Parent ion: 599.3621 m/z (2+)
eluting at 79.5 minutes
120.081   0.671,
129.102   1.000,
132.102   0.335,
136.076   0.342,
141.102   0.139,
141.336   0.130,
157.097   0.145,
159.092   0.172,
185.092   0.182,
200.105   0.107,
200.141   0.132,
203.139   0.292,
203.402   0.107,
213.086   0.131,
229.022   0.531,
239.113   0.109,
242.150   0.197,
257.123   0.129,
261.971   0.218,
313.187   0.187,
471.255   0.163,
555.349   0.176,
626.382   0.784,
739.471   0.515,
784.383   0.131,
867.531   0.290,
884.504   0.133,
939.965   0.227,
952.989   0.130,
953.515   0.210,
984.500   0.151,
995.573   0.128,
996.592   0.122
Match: KAEILALQQAL
Chance of being right: 0.99
Error: -2.7 ppm; Observed mass: 1196.710 Da; Order not shown by the fragments: K1-A2, E3-L5
Identified fragments: y1 = 132.10, b2 = 200.14, y2 = 203.14, y3-H2O = 313.19, b5 = 555.35, b6 = 626.38, b7 = 739.47, b8 = 867.53

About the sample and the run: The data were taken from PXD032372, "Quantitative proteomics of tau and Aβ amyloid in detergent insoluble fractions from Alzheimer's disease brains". The sample analysed here came from Homo sapiens. Experimental condition: material: frontal cortex; clinical group: Alzheimer's disease. The protein sample was treated with Lys-N for digestion. MS2 spectra: HCD, acquired on Orbitrap Eclipse.